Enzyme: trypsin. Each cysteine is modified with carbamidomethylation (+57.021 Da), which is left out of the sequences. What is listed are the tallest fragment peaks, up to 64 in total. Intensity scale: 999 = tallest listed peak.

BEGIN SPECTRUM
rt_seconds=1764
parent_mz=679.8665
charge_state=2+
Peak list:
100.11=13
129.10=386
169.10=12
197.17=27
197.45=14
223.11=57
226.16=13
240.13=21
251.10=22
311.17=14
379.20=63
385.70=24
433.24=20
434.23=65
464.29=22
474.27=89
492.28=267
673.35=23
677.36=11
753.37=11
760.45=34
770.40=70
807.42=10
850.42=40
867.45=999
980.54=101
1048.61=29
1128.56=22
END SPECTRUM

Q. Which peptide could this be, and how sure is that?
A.
1. SYKIPPPQCLR (confidence 99%)

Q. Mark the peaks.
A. 223.11 = a2; 251.10 = b2; 379.20 = b3; 385.70 = y6^2; 434.23 = y7^2; 464.29 = a4; 474.27 = b4-H2O; 492.28 = b4; 673.35 = y5; 753.37 = y6-NH3; 770.40 = y6; 850.42 = y7-NH3; 867.45 = y7; 980.54 = y8

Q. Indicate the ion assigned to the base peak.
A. m/z 867.45 is labelled y7, which refers to the last 7 residues (PPPQCLR), charge 1+.

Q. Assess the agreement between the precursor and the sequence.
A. The calculated m/z is 679.8661, so the error is +0.6 ppm.